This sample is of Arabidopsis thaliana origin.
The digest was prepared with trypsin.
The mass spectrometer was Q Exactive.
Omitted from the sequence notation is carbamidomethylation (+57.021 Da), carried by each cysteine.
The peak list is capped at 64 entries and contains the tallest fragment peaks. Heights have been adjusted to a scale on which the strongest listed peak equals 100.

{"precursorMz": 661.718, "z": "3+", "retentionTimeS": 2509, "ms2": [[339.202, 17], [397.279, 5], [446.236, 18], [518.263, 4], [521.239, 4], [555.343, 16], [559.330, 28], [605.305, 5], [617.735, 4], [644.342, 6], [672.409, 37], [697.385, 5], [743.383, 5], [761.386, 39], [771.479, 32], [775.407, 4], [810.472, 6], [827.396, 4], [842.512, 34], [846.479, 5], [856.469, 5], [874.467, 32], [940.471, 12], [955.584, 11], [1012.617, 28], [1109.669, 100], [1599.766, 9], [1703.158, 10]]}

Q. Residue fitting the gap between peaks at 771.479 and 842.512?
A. Measured gap 71.033 versus residue mass 71.037: a match to alanine (A).

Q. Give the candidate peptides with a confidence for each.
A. M[Oxidation]KESIGVIPGLAVILVGDR [confident]

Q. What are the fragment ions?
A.
mz,ion
339.20,internal PGLA
397.28,internal LAVI
446.24,y4
555.34,y11(2+)
559.33,y5
605.31,b5
672.41,y6
697.39,b7-CH4SO
743.38,b7-H2O
761.39,b7
771.48,y7
810.47,b16-NH3(2+)
842.51,y8
846.48,a8
856.47,b8-H2O
874.47,b8
955.58,y9
1012.62,y10
1109.67,y11

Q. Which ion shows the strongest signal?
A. Peak m/z 1109.669 -> y11: the last 11 residues (PGLAVILVGDR), charge 1+.

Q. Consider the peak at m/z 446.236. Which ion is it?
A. The signal at m/z 446.236 is annotated y4: the last 4 residues (VGDR), charge 1+.

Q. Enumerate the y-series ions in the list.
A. y4, y5, y6, y7, y8, y9, y10 and y11.

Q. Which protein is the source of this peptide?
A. Bifunctional protein FolD 4, chloroplastic (FOLD4, O65271), residues 92 to 110; the same sequence is also encoded elsewhere (other genes: 2).